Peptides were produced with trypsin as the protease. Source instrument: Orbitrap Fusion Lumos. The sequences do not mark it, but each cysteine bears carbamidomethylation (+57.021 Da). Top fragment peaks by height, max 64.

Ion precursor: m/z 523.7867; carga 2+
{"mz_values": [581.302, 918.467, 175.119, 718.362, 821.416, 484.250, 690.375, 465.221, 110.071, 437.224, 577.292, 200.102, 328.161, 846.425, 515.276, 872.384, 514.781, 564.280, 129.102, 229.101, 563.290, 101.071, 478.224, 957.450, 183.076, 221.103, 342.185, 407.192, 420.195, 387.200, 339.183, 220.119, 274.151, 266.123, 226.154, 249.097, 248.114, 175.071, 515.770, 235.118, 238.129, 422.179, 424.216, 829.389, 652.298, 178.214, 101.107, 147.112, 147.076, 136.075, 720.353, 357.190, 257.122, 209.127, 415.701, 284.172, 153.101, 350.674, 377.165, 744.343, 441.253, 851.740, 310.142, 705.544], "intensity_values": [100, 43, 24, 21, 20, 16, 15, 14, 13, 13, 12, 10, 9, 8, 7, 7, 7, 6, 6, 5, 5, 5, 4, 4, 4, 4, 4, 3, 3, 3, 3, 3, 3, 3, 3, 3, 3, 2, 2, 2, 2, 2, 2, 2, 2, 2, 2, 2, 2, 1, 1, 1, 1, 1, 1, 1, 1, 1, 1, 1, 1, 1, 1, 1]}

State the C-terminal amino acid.
Arginine, written R.

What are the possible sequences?
KPMIVTSDR - confident, 99%

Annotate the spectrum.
{"a1": 101.107, "y1": 175.119, "b2-NH3": 209.127, "b2": 226.154, "b3-H2O": 339.183, "PMI internal": 342.185, "b3": 357.190, "PMIV internal": 441.253, "y4": 478.224, "precursor-H2O²⁺": 514.781, "precursor-NH3²⁺": 515.276, "y5": 577.292, "y6": 690.375, "y7": 821.416, "y8": 918.467}